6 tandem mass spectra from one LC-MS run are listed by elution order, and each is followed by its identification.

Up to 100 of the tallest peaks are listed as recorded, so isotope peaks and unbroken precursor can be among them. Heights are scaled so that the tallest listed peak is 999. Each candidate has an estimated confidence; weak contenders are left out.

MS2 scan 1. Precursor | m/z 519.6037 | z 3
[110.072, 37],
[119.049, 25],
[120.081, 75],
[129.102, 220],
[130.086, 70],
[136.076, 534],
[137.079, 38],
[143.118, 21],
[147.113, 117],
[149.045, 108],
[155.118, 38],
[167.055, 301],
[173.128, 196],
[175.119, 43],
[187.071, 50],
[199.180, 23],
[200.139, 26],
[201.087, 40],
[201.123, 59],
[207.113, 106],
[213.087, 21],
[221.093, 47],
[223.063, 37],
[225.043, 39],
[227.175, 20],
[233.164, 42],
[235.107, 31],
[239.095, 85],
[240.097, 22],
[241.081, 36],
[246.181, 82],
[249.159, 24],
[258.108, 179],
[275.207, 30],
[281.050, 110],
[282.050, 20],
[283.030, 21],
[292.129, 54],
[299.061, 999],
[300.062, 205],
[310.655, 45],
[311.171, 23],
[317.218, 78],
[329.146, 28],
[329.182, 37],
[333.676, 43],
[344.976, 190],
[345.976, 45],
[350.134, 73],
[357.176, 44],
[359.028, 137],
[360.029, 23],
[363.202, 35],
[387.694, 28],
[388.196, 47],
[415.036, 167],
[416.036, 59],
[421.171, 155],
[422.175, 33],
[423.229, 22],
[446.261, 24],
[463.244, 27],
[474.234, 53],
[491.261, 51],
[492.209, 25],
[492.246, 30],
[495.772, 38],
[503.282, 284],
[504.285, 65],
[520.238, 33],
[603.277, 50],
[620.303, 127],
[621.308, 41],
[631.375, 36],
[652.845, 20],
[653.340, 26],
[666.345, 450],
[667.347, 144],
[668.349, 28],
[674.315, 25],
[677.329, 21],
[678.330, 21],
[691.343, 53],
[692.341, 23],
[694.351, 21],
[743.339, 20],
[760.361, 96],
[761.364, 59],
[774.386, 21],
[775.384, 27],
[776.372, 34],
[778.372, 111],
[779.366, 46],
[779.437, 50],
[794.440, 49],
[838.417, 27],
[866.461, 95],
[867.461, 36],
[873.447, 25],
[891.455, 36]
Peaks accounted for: 129.102: y_1-H2O | 130.086: y_1-NH3 | 136.076: immonium Y | 137.079: immonium Y isotope | 147.113: y_1 | 200.139: b_2 | 240.097: internal GEA-H2O | 246.181: y_2 | 258.108: internal GEA | 310.655: b_5²⁺ | 317.218: y_3 | 329.146: internal QEA | 333.676: y_6²⁺ | 350.134: internal YGE | 357.176: internal GEAV | 363.202: b_3 | 421.171: internal YQE | 422.175: internal YQE isotope | 446.261: y_4 | 474.234: b_4-NH3 | 491.261: b_4 | 492.209: internal AYQE | 503.282: y_5 | 504.285: y_5 isotope | 603.277: b_5-NH3 | 620.303: b_5 | 621.308: b_5 isotope | 666.345: y_6 | 667.347: y_6 isotope | 668.349: y_6 2nd isotope | 674.315: b_6-NH3 | 691.343: b_6 | 692.341: b_6 isotope | 760.361: b_7-H2O | 761.364: b_7-H2O isotope | 778.372: b_7 | 779.437: y_7 | 866.461: y_8 | 867.461: y_8 isotope | 873.447: b_8-H2O | 891.455: b_8
ID: KAYQEASIYGEAVK
Posterior probability: 99%
Also possible: none in contention
Modified residues: none | Share of listed intensity explained: 47% | Cleavages seen: 12 of 13 | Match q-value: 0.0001 | Precursor neutral mass: 1555.789 Da | Residues whose order the peaks leave open: K1-A2

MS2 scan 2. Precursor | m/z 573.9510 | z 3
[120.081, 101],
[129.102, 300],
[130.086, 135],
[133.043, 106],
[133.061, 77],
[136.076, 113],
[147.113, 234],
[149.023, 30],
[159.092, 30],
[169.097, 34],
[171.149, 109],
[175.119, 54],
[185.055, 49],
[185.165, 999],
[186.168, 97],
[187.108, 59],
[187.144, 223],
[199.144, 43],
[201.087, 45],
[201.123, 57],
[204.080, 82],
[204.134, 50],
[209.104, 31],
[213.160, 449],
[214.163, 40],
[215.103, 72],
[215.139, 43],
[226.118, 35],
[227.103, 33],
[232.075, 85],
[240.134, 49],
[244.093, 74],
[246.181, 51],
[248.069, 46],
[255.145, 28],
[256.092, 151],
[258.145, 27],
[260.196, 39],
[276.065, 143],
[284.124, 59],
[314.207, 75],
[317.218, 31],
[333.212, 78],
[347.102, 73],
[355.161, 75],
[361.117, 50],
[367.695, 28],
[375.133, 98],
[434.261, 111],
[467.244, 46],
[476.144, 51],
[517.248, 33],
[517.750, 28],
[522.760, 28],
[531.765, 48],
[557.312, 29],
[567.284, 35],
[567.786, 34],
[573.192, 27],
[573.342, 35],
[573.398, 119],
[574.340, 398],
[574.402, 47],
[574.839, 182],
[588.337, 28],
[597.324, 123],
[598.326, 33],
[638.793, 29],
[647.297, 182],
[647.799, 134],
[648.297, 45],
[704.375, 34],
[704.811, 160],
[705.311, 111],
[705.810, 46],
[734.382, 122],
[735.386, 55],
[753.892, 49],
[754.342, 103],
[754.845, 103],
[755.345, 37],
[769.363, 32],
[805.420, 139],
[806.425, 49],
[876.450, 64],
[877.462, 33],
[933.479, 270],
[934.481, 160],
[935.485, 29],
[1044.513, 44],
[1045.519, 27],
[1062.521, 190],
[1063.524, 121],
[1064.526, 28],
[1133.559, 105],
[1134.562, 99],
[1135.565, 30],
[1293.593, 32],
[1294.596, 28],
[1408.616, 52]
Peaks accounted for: 129.102: y_1-H2O | 130.086: y_1-NH3 | 133.043: immonium C(cam) | 136.076: immonium Y | 147.113: y_1 | 169.097: internal SV-H2O | 171.149: internal VV-CO | 185.165: a_2 | 186.168: a_2 isotope | 187.108: internal SV | 199.144: internal VV | 201.087: internal AE | 204.080: internal C[Carbamidomethyl]A-CO | 209.104: internal AH | 213.160: b_2 | 214.163: b_2 isotope | 215.103: internal VD | 232.075: internal C[Carbamidomethyl]A | 246.181: y_2 | 248.069: internal DC[Carbamidomethyl]-CO | 276.065: internal DC[Carbamidomethyl] | 333.212: y_3 | 347.102: internal DC[Carbamidomethyl]A | 361.117: internal C[Carbamidomethyl]AE | 367.695: y_6²⁺ | 375.133: internal VDC[Carbamidomethyl] | 434.261: y_4 | 467.244: y_9²⁺ | 476.144: internal DC[Carbamidomethyl]AE | 522.760: y_10-H2O²⁺ | 531.765: y_10²⁺ | 567.284: y_11²⁺ | 567.786: y_11²⁺ isotope | 597.324: y_5 | 598.326: y_5 isotope | 647.297: y_12²⁺ | 647.799: y_12²⁺ isotope | 648.297: y_12²⁺ 2nd isotope | 704.811: y_13²⁺ | 705.311: y_13²⁺ isotope | 705.810: y_13²⁺ 2nd isotope | 734.382: y_6 | 735.386: y_6 isotope | 754.342: y_14²⁺ | 754.845: y_14²⁺ isotope | 755.345: y_14²⁺ 2nd isotope | 805.420: y_7 | 806.425: y_7 isotope | 876.450: y_8 | 933.479: y_9 | 934.481: y_9 isotope | 935.485: y_9 2nd isotope | 1044.513: y_10-H2O | 1045.519: y_10-H2O isotope | 1062.521: y_10 | 1063.524: y_10 isotope | 1064.526: y_10 2nd isotope | 1133.559: y_11 | 1134.562: y_11 isotope | 1135.565: y_11 2nd isotope | 1293.593: y_12 | 1294.596: y_12 isotope | 1408.616: y_13
ID: IVVDC[Carbamidomethyl]AEGAAHYTSVK
Posterior probability: 99%
Also possible: none in contention
Modified residues: carbamidomethylation on C5 | Share of listed intensity explained: 73% | Cleavages seen: 14 of 15 | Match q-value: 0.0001 | Precursor neutral mass: 1718.831 Da | Residues whose order the peaks leave open: I1-V2

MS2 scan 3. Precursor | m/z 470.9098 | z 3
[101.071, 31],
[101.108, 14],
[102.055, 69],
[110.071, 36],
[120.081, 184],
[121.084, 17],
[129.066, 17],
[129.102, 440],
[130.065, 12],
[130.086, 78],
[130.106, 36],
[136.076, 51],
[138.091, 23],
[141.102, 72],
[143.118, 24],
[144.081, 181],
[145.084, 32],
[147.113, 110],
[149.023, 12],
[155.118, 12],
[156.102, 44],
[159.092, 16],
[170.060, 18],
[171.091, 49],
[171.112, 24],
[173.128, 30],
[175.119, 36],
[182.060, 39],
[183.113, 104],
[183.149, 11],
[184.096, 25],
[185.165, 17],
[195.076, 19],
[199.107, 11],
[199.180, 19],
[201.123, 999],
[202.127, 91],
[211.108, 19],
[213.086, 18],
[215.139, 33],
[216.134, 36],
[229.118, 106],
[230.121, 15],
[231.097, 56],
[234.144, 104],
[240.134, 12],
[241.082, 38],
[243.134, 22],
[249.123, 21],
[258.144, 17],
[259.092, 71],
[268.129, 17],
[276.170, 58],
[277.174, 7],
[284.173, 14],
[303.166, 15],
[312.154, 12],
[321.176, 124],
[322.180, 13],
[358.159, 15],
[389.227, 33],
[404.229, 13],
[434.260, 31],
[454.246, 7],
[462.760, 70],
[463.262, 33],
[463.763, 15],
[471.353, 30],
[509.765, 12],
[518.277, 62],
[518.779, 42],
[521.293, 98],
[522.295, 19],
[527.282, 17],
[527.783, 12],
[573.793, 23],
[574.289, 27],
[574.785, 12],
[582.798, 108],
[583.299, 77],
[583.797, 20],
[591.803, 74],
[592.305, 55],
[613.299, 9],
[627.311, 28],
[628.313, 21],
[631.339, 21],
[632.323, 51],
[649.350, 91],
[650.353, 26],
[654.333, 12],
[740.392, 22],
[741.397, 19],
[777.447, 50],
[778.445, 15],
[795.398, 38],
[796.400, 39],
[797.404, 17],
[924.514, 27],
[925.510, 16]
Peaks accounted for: 101.071: immonium Q | 101.108: immonium K | 102.055: immonium E | 120.081: immonium F | 121.084: immonium F isotope | 129.102: y_1-H2O | 130.086: y_1-NH3 | 130.106: y_1-H2O isotope | 147.113: y_1 | 201.123: a_2 | 202.127: a_2 isotope | 211.108: b_2-H2O | 215.139: internal LE-CO | 216.134: y_2-H2O | 229.118: b_2 | 230.121: b_2 isotope | 231.097: internal EE-CO | 234.144: y_2 | 241.082: internal EE-H2O | 243.134: internal LE | 259.092: internal EE | 276.170: internal FK | 277.174: internal FK isotope | 303.166: y_3-H2O | 321.176: y_3 | 322.180: y_3 isotope | 358.159: b_3 | 389.227: y_7²⁺ | 404.229: internal FKQ | 434.260: y_4 | 454.246: y_8-NH3²⁺ | 462.760: y_8²⁺ | 463.262: y_8²⁺ isotope | 463.763: y_8²⁺ 2nd isotope | 518.277: y_9-H2O²⁺ | 518.779: y_9-H2O²⁺ isotope | 521.293: y_5 | 522.295: y_5 isotope | 527.282: y_9²⁺ | 527.783: y_9²⁺ isotope | 582.798: y_10-H2O²⁺ | 583.299: y_10-H2O²⁺ isotope | 583.797: y_10-H2O²⁺ 2nd isotope | 591.803: y_10²⁺ | 592.305: y_10²⁺ isotope | 631.339: y_6-H2O | 632.323: y_6-NH3 | 649.350: y_6 | 650.353: y_6 isotope | 777.447: y_7 | 778.445: y_7 isotope | 924.514: y_8 | 925.510: y_8 isotope
ID: DLEEFKQSLSSK
Posterior probability: 99%
Also possible: none in contention
Modified residues: none | Share of listed intensity explained: 74% | Cleavages seen: 10 of 11 | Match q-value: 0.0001 | Precursor neutral mass: 1409.708 Da | Residues whose order the peaks leave open: D1-L2

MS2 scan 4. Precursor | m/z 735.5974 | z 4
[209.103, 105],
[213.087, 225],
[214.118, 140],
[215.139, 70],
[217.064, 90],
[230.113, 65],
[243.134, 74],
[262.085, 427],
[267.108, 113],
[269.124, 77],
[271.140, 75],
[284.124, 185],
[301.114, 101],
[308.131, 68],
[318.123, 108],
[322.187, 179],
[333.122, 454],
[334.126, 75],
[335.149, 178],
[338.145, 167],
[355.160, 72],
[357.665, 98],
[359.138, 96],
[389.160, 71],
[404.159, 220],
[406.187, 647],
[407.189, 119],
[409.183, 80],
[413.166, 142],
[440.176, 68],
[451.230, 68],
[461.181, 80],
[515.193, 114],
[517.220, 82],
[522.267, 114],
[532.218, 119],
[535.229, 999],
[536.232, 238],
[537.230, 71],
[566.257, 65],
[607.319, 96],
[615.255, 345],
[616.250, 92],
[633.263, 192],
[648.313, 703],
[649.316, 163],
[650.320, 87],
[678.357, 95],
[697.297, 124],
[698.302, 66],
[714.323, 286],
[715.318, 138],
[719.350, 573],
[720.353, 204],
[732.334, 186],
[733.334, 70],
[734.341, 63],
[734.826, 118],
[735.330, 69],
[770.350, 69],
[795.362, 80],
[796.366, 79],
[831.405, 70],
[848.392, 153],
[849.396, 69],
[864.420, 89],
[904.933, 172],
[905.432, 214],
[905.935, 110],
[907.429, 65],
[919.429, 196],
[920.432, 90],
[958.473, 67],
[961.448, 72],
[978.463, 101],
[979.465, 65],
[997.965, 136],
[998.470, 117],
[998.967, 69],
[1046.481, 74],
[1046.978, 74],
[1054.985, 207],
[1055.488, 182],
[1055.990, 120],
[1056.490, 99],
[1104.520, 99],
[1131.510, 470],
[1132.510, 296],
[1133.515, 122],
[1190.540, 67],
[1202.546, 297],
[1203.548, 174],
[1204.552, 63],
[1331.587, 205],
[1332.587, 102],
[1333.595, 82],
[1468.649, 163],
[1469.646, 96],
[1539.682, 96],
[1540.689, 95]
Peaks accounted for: 209.103: internal AH | 213.087: internal PD | 214.118: internal VN | 215.139: internal LE-CO | 230.113: internal GAT | 243.134: internal LE | 262.085: b_2 | 267.108: internal HE | 269.124: b_3-CH4SO | 271.140: internal VNG | 284.124: internal APD | 301.114: internal NGE | 318.123: y_2-NH3 | 322.187: internal IAH | 333.122: b_3 | 334.126: b_3 isotope | 335.149: y_2 | 338.145: internal AHE | 355.160: internal APDA | 389.160: y_3-NH3 | 404.159: b_4 | 406.187: y_3 | 407.189: y_3 isotope | 409.183: internal AHEA | 413.166: internal EAPD | 451.230: internal IAHE | 461.181: b_5 | 515.193: b_6-NH3 | 517.220: y_4-H2O | 532.218: b_6 | 535.229: y_4 | 536.232: y_4 isotope | 537.230: y_4 2nd isotope | 566.257: y_10²⁺ | 615.255: b_7-H2O | 633.263: b_7 | 648.313: y_5 | 649.316: y_5 isotope | 650.320: y_5 2nd isotope | 714.323: b_8-H2O | 719.350: y_6 | 720.353: y_6 isotope | 732.334: b_8 | 733.334: b_8 isotope | 734.341: b_8 2nd isotope | 770.350: y_14²⁺ | 831.405: b_9 | 848.392: y_7 | 849.396: y_7 isotope | 904.933: b_19²⁺ | 905.432: b_19²⁺ isotope | 905.935: b_19²⁺ 2nd isotope | 919.429: y_8 | 920.432: y_8 isotope | 997.965: y_19²⁺ | 998.470: y_19²⁺ isotope | 998.967: y_19²⁺ 2nd isotope | 1046.481: b_22²⁺ | 1046.978: b_22²⁺ isotope | 1054.985: y_20²⁺ | 1055.488: y_20²⁺ isotope | 1055.990: y_20²⁺ 2nd isotope | 1056.490: y_20²⁺ 3rd isotope | 1104.520: y_21²⁺ | 1131.510: b_12 | 1132.510: b_12 isotope | 1133.515: b_12 2nd isotope | 1202.546: y_11 | 1203.548: y_11 isotope | 1204.552: y_11 2nd isotope | 1331.587: y_12 | 1332.587: y_12 isotope | 1333.595: y_12 2nd isotope | 1468.649: y_13 | 1469.646: y_13 isotope | 1539.682: y_14 | 1540.689: y_14 isotope
ID: M[Oxidation]NAAGATVVNGEGVIAHEAPDAEALEAC[Carbamidomethyl]R
Posterior probability: 99%
Also possible: none in contention
Modified residues: oxidation on M1 and carbamidomethylation on C28 | Share of listed intensity explained: 87% | Cleavages seen: 22 of 28 | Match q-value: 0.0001 | Precursor neutral mass: 2938.360 Da | Residues whose order the peaks leave open: M1-N2, G11-E12, G13-I15, P20-D21, C28-R29

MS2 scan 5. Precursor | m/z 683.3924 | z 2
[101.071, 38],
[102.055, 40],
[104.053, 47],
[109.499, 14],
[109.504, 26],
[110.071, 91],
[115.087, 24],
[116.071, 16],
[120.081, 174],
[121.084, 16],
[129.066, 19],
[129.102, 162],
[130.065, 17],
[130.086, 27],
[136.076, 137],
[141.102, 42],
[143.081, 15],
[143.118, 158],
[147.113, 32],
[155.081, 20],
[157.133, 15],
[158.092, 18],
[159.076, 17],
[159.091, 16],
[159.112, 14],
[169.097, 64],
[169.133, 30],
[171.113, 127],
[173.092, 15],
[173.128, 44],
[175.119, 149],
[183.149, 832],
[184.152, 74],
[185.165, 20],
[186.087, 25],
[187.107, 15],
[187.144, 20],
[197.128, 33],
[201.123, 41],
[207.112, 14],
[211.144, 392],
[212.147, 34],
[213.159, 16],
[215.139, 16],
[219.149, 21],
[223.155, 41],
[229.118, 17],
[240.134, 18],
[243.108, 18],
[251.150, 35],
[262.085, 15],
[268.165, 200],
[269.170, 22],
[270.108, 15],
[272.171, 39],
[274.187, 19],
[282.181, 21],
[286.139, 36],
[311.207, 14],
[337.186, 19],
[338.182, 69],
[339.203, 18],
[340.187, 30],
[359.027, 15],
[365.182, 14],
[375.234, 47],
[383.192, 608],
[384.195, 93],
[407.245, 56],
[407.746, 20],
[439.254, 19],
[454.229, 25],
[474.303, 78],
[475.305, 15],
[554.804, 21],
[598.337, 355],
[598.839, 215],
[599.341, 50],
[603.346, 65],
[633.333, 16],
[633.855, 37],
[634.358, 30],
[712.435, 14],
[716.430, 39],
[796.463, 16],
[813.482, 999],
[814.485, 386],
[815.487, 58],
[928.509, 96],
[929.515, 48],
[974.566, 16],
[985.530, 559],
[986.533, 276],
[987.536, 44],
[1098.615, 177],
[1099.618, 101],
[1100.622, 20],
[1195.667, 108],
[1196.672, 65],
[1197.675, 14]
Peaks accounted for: 102.055: immonium E | 141.102: internal AP-CO | 143.118: a_2 | 158.092: y_1-NH3 | 169.097: internal AP | 171.113: b_2 | 173.128: internal VT-CO | 175.119: y_1 | 183.149: internal PL-CO | 184.152: internal PL-CO isotope | 201.123: internal VT | 211.144: internal PL | 212.147: internal PL isotope | 229.118: internal EV | 268.165: b_3 | 269.170: b_3 isotope | 270.108: internal GDP | 274.187: y_2 | 282.181: internal APL | 286.139: internal LGD | 339.203: internal APLG | 340.187: internal PIE | 375.234: y_3 | 383.192: internal PLGD | 384.195: internal PLGD isotope | 407.245: y_7²⁺ | 407.746: y_7²⁺ isotope | 439.254: internal PIEV | 474.303: y_4 | 475.305: y_4 isotope | 598.337: y_11²⁺ | 598.839: y_11²⁺ isotope | 599.341: y_11²⁺ 2nd isotope | 603.346: y_5 | 633.855: y_12²⁺ | 634.358: y_12²⁺ isotope | 716.430: y_6 | 796.463: y_7-NH3 | 813.482: y_7 | 814.485: y_7 isotope | 815.487: y_7 2nd isotope | 928.509: y_8 | 929.515: y_8 isotope | 985.530: y_9 | 986.533: y_9 isotope | 987.536: y_9 2nd isotope | 1098.615: y_10 | 1099.618: y_10 isotope | 1100.622: y_10 2nd isotope | 1195.667: y_11 | 1196.672: y_11 isotope | 1197.675: y_11 2nd isotope
ID: VAPLGDPIEVTVR
Posterior probability: 99%
Also possible: none in contention
Modified residues: none | Share of listed intensity explained: 82% | Cleavages seen: 12 of 12 | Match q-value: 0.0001 | Precursor neutral mass: 1364.770 Da | Residues whose order the peaks leave open: none

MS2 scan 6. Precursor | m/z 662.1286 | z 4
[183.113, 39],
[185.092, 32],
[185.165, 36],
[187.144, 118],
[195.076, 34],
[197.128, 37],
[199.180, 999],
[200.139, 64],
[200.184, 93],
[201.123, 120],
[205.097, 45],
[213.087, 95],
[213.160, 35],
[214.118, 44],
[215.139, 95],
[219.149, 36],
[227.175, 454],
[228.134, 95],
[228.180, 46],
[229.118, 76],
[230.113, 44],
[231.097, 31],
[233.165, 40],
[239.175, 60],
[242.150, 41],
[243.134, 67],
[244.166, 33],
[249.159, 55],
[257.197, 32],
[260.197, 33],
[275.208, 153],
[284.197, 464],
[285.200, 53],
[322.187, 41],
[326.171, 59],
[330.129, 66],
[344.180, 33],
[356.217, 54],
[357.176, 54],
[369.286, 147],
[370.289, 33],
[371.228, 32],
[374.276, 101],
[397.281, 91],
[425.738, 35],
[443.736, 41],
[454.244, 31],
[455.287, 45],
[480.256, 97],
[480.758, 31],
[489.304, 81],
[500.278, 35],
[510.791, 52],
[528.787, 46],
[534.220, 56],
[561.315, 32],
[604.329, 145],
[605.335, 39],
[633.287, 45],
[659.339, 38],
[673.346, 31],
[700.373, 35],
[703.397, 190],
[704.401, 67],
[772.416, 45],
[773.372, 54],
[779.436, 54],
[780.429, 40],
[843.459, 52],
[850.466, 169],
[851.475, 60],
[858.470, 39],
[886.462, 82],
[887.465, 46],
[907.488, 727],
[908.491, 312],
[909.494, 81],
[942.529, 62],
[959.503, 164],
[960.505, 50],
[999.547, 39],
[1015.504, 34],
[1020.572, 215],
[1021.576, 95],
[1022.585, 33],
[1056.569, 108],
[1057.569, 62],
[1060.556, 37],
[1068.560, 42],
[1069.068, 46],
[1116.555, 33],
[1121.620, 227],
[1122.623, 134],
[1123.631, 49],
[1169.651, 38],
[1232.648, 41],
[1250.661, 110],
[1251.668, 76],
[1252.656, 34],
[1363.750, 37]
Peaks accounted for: 183.113: internal LS-H2O | 187.144: internal TL-CO | 197.128: internal TL-H2O | 199.180: a_2 | 200.139: internal NL-CO | 200.184: a_2 isotope | 201.123: internal LS | 205.097: internal GF | 213.087: internal ET-H2O | 214.118: internal NV | 215.139: internal TL | 227.175: b_2 | 228.134: internal NL | 228.180: b_2 isotope | 231.097: internal ET | 243.134: internal LE | 257.197: y_2-H2O | 275.208: y_2 | 284.197: b_3 | 285.200: b_3 isotope | 326.171: internal LET-H2O | 330.129: internal VDD | 344.180: internal LET | 357.176: internal NLE | 369.286: a_4 | 370.289: a_4 isotope | 371.228: internal GILS | 374.276: y_3 | 397.281: b_4 | 425.738: y_7²⁺ | 454.244: y_8²⁺ | 489.304: y_4 | 510.791: y_9²⁺ | 561.315: y_10²⁺ | 604.329: y_5 | 605.335: y_5 isotope | 703.397: y_6 | 704.401: y_6 isotope | 850.466: y_7 | 851.475: y_7 isotope | 907.488: y_8 | 908.491: y_8 isotope | 909.494: y_8 2nd isotope | 1020.572: y_9 | 1021.576: y_9 isotope | 1022.585: y_9 2nd isotope | 1068.560: y_19²⁺ | 1069.068: y_19²⁺ isotope | 1121.620: y_10 | 1122.623: y_10 isotope | 1123.631: y_10 2nd isotope | 1232.648: y_11-H2O | 1250.661: y_11 | 1251.668: y_11 isotope | 1363.750: y_12
ID: LLGILSTKENVNLETLGFVDDVKK
Posterior probability: 99%
Also possible: none in contention
Modified residues: none | Share of listed intensity explained: 76% | Cleavages seen: 15 of 23 | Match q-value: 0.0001 | Precursor neutral mass: 2644.485 Da | Residues whose order the peaks leave open: S6-N12

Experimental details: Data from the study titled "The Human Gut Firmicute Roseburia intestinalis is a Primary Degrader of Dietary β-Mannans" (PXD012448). Sample species: Roseburia intestinalis L1-82. Sample conditions: strain: L1-82; genome: PRJNA30005; medium: YCFA with 0.5% glucose; time: mid-exponential phase. Proteolytic enzyme: trypsin. Fragmentation by HCD; spectra measured on Q Exactive.